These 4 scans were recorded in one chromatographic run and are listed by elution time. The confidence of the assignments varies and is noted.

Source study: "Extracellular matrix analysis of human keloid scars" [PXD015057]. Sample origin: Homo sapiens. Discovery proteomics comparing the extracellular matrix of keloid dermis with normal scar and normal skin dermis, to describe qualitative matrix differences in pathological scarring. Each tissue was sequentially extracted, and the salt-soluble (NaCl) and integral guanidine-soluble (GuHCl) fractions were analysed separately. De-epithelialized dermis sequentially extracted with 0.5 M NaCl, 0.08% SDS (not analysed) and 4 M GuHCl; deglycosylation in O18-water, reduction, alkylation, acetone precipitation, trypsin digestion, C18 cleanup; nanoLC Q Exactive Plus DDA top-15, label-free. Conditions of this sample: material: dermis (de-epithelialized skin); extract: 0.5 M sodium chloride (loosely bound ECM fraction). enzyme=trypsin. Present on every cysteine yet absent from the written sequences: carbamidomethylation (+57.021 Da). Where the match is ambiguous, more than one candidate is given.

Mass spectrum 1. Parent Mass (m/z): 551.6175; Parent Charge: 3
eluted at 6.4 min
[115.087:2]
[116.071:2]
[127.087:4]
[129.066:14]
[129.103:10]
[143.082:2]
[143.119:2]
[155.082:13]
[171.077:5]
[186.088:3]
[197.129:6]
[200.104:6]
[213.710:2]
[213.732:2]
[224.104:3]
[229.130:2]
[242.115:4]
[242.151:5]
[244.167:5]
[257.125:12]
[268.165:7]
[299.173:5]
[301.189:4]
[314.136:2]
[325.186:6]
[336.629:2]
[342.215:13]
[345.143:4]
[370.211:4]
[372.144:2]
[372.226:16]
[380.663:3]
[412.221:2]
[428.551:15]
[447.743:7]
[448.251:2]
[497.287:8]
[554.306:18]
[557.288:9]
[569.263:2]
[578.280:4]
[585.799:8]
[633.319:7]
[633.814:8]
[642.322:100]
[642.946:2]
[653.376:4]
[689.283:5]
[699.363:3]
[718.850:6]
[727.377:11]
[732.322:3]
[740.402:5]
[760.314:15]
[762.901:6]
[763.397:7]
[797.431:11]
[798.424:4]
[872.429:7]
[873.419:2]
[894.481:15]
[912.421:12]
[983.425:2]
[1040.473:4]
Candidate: QQLQMEVKM[+15.9949]LSSSK (prob. 30%); or QQLQM[+15.9949]EVKMLSSSK (prob. 15%)
Assigned peaks under the best match:
y1-18 129.103
a2 229.130
b2 257.125
a3 342.215
b3 370.211
y11^3 428.551
y8^2 448.251
y11-18^2 633.319
y11-17^2 633.814
y11^2 642.322
y13^2 762.901
y13^2 M+1 763.397

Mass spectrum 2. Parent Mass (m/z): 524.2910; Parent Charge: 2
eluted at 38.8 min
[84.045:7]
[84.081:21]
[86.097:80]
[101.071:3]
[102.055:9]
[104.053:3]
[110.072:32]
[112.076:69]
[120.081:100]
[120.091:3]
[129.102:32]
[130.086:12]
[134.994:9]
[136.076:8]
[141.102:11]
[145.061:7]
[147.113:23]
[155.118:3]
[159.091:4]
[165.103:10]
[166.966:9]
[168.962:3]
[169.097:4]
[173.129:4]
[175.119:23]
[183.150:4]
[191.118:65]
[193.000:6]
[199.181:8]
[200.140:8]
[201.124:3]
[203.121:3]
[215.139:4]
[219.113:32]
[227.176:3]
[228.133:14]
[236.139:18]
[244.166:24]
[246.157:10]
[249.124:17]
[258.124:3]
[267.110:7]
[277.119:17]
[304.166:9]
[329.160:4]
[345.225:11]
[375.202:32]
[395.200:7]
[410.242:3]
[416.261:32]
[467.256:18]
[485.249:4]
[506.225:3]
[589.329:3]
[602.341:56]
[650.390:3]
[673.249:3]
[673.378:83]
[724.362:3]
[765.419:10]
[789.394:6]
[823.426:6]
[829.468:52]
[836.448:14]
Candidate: AFRWAAGLR (prob. 85%)
Intensity explained: 40%
Bond coverage: 5 of 8
Assigned peaks:
imm L/I 86.097
imm F 120.081
imm W 159.091
y1 175.119
a2 191.118
b2 219.113
int WA 258.124
int WAA 329.160
y3 345.225
y4 416.261
y6 673.378

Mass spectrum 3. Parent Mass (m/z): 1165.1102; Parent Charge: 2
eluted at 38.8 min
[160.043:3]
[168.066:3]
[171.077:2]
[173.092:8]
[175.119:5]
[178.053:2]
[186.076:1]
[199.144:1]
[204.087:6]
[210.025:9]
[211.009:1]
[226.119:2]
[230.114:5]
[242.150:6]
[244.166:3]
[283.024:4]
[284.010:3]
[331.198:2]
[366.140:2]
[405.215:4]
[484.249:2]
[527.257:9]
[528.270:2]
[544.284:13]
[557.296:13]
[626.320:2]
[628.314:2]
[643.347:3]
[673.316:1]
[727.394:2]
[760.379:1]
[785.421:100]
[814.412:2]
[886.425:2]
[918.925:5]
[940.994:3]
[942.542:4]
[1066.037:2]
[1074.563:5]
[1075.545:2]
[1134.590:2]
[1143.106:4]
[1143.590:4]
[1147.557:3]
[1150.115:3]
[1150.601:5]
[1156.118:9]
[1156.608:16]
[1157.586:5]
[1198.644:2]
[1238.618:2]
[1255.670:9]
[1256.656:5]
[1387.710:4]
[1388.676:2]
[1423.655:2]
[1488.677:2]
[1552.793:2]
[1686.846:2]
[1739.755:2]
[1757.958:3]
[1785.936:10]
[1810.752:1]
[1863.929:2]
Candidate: VVYSPVDGTRPSESIVVPGNTR (prob. 90%)
Intensity explained: 59%
Bond coverage: 8 of 21
Assigned peaks:
y1 175.119
b2 199.144
y5-17 527.257
y5 544.284
y6-17 626.320
y6 643.347
b7 760.379
y15^2 785.421
y18^2 940.994
y9 942.542
y20^2 1066.037
b10 1074.563
precursor-18^2 1156.118
precursor-17^2 1156.608
y12-17 1238.618
y12 1255.670
b13 1387.710
y15-17 1552.793
b16 1686.846
b17 1785.936
y18-17 1863.929

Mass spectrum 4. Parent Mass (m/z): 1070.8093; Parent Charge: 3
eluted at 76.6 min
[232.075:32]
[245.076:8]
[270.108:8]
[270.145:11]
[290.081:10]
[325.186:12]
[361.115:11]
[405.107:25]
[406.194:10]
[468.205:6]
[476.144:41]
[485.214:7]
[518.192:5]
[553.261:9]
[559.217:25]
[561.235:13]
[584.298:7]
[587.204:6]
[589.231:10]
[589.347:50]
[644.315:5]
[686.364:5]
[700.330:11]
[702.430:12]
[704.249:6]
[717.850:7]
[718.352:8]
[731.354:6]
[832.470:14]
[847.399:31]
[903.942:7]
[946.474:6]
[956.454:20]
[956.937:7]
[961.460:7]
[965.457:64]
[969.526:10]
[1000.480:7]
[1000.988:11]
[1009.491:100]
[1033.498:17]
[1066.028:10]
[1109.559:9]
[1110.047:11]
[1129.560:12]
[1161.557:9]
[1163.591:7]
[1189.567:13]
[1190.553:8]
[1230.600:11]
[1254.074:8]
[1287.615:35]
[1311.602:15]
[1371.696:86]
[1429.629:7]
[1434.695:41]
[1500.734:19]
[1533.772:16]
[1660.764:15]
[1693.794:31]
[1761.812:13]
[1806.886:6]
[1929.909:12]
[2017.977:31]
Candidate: none found